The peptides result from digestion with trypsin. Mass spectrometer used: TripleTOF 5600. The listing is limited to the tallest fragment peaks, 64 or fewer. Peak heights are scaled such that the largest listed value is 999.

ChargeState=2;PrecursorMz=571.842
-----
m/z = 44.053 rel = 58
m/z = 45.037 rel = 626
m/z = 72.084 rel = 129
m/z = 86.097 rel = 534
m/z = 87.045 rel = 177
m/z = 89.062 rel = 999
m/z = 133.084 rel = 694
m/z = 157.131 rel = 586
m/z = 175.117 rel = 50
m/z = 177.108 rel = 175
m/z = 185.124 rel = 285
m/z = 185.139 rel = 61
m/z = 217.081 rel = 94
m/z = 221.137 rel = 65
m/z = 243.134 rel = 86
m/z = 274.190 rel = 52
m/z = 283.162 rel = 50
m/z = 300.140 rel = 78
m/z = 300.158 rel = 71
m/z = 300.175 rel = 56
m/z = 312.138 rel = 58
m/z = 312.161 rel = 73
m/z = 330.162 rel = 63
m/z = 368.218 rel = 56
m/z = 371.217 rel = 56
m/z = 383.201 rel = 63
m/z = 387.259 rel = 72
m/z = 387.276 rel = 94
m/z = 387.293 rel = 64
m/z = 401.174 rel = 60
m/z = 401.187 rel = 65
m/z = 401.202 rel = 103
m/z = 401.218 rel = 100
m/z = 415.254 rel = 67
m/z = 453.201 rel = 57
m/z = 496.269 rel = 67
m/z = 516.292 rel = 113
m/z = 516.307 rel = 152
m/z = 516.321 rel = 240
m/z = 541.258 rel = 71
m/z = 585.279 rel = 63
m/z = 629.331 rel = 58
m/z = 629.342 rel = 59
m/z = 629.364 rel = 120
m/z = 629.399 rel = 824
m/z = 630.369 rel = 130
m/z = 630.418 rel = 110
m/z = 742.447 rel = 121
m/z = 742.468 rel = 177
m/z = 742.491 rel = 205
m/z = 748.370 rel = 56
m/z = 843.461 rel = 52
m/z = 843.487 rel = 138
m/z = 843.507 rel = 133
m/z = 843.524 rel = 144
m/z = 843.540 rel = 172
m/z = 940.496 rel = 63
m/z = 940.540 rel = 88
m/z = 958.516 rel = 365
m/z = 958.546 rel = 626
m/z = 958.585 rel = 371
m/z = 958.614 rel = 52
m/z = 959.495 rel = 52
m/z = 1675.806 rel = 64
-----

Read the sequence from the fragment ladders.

Precursor m/z 571.842, charge 2+, neutral mass 1141.669 Da.

y ions, from the C-terminus, starting at water plus a proton (19.018):
y1 175.117: +156.099 = R
y2 274.190: +99.073 = V
y3 387.276: +113.086 = L/I
y4 516.307: +129.031 = E
y5 629.399: +113.092 = L/I
y6 742.491: +113.092 = L/I
y7 843.524: +101.033 = T
y8 958.546: +115.022 = D
Difference between MH+ and the last y ion: 184.13 = maybe A + L/I; order not shown

Take a proton (1.007) as the start and read the b series from the N-terminus:
b2 185.124: +184.117 = maybe A + L/I; order not shown
b3 300.158: +115.034 = D
b4 401.202: +101.044 = T

Partial sequence: [gap 184.117]DTLLELVR. Mass does not tell L from I, so L stands for either.

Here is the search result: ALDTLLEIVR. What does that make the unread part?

AL accounts for the 184.117 gap (calc. 184.121).
Calculated mass 1141.671 Da; observed 1141.669 Da.

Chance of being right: 99%
Peak identities: immonium L/I = 86.097, a2 = 157.131, y1 = 175.117, b2 = 185.124, y2 = 274.190, b3 = 300.158, int(LDT) = 330.162, b4-H2O = 383.201, y3 = 387.276, b4 = 401.202, b5-H2O = 496.269, y4 = 516.307, y5 = 629.399, y6 = 742.491, y7 = 843.524, y8-H2O = 940.540, y8 = 958.546